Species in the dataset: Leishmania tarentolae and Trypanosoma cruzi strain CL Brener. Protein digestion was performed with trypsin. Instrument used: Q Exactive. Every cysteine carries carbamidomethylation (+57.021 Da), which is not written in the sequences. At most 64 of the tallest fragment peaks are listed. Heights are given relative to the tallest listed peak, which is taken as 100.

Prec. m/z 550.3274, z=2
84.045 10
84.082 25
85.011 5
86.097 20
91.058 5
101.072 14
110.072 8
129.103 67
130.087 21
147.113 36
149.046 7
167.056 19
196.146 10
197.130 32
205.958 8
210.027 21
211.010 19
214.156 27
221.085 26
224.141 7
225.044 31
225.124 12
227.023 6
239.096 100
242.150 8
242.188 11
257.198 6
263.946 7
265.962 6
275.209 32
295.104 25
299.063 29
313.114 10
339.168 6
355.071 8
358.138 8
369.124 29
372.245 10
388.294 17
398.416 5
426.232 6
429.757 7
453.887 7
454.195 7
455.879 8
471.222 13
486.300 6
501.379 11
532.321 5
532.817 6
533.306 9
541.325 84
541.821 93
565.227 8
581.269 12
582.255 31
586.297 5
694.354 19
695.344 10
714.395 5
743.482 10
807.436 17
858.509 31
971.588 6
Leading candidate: QLDNQILKK, probability 99%
Modifications: none; Formula: C48H86N14O15; Share of listed intensity explained: 59%; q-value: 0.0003; Neutral mass: 1098.640 Da; Order not fixed by the main ion series: none
Fragment matches: 84.05 Imm-Q-NH3; 84.08 Imm-K-NH3; 86.10 Imm-L/I; 101.07 a1; 129.10 y1-H2O; 130.09 y1-NH3; 147.11 y1; 214.16 a2; 224.14 b2-H2O; 225.12 b2-NH3; 242.15 b2; 242.19 internal LK; 257.20 y2-H2O; 275.21 y2; 339.17 b3-H2O; 358.14 internal DNQ; 372.25 y6++; 388.29 y3; 429.76 y7++; 454.20 b4-NH3; 471.22 b4; 486.30 y8++; 501.38 y4; 541.33 precursor-H2O++; 541.82 precursor-NH3++; 581.27 b5-H2O; 582.26 b5-NH3; 694.35 b6-H2O; 695.34 b6-NH3; 743.48 y6; 807.44 b7-H2O; 858.51 y7; 971.59 y8